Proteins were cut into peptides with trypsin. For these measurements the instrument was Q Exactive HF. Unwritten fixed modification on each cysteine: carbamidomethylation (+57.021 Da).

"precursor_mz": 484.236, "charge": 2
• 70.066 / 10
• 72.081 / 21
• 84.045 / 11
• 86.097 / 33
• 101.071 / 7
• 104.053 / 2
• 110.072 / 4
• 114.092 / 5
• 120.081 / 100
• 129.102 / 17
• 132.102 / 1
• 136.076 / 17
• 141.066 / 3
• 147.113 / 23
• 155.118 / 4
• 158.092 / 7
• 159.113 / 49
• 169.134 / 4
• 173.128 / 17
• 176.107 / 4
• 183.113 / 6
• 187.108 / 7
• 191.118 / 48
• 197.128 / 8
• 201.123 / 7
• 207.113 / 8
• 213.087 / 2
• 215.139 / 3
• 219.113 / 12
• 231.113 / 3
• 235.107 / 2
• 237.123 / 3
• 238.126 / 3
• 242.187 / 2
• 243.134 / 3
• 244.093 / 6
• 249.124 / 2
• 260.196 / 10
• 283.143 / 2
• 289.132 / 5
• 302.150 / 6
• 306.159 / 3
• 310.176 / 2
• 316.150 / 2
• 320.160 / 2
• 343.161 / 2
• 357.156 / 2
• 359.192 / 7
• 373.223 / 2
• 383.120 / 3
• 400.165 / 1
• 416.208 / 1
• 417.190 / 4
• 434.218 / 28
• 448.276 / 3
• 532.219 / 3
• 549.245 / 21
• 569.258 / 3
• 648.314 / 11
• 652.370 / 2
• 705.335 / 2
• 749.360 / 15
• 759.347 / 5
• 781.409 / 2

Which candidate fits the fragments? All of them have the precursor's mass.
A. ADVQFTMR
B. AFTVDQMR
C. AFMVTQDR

Answer: B, AFTVDQMR.

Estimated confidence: 99%
Labelled peaks: {"306.159": "y2", "434.218": "y3", "549.245": "y4", "648.314": "y5", "749.360": "y6", "219.113": "b2", "320.160": "b3", "158.092": "y1-NH3", "289.132": "y2-NH3", "416.208": "y3-H2O", "417.190": "y3-NH3", "532.219": "y4-NH3", "316.150": "y5-NH3++", "302.150": "b3-H2O", "191.118": "a2", "173.128": "int TV-CO", "183.113": "int TV-H2O", "201.123": "int TV", "231.113": "int FT-H2O", "244.093": "int DQ", "249.124": "int FT", "343.161": "int VDQ", "72.081": "imm. V", "84.045": "imm. Q-NH3", "101.071": "imm. Q", "104.053": "imm. M", "120.081": "imm. F"}